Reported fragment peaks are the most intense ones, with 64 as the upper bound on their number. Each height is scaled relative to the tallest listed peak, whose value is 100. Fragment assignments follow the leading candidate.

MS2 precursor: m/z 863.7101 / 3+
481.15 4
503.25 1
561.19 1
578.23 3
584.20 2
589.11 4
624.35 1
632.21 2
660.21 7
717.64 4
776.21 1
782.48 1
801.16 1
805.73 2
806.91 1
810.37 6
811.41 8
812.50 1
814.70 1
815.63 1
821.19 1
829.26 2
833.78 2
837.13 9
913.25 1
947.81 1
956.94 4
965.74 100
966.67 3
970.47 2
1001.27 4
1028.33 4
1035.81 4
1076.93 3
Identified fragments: 717.64 [y(15)²⁺], 810.37 [y(17)²⁺], 965.74 [y(20)²⁺], 1001.27 [y(21)²⁺], 589.11 [b(5)], 660.21 [b(6)], 1035.81 [b(20)²⁺], 632.21 [a(6)]
Peptide call: MSGEC(+57.02)APNVSVSVSTSHTTISGGGSR and an aluminium ion in place of three protons (+23.958 Da), position not fixed by the fragments, 0.40
Neutral mass: 2588.108 Da

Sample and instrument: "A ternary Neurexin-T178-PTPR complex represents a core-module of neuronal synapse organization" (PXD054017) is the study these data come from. Organisms in this study: Mus musculus and Rattus norvegicus. The protease here was trypsin. Fragment m/z values are accurate only to about 0.5.